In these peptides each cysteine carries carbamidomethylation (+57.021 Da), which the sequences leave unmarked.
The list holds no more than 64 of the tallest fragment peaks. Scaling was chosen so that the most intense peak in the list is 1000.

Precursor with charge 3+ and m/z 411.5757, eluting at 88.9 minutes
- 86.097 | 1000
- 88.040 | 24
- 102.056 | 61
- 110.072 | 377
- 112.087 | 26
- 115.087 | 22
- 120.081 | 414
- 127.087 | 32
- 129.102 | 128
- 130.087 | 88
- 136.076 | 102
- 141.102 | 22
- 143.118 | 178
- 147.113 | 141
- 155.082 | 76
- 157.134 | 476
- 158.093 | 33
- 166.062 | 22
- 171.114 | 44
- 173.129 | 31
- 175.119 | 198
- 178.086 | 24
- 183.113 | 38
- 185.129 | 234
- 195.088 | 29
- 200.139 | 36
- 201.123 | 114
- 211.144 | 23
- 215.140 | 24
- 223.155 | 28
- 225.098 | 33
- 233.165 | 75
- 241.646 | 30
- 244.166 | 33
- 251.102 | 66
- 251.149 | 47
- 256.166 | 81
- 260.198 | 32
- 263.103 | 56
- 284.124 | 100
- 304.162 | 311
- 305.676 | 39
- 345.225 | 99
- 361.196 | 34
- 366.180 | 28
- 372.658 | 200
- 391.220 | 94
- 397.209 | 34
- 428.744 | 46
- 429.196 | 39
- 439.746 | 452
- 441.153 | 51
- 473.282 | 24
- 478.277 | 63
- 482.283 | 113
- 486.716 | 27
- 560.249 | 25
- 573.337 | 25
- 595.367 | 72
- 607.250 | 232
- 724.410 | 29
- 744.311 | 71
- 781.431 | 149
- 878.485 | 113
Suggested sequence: AIAVPGELHGLR
Match probability: 0.99
Precursor error: +1.3 ppm
Explained intensity: 60%
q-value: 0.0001
From protein: Gamma-glutamyltranspeptidase 1 (C53D5.5, Q9N5V4)
Location: 195-206
Taxon: Caenorhabditis elegans
Fragment ions: 175.119 -> y1; 345.225 -> y3; 482.283 -> y4; 241.646 -> y4^2; 595.367 -> y5; 724.410 -> y6; 781.431 -> y7; 391.220 -> y7^2; 878.485 -> y8; 439.746 -> y8^2; 185.129 -> b2; 256.166 -> b3; 158.093 -> y1-NH3; 157.134 -> a2; 127.087 -> int(PG-CO); 143.118 -> int(AV-CO); 155.082 -> int(PG); 171.114 -> int(AV); 195.088 -> int(HG); 223.155 -> int(LH-CO); 251.149 -> int(LH); 284.124 -> int(PGE); 397.209 -> int(PGEL); 86.097 -> imm. L/I; 102.056 -> imm. E; 110.072 -> imm. H; 112.087 -> imm. R-NH3

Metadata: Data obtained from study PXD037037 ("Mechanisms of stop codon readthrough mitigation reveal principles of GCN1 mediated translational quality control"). Species listed for the study: Caenorhabditis elegans and Homo sapiens. Peptides were generated by digestion with trypsin. Peptides were fragmented with HCD and the spectra were recorded on Q Exactive HF.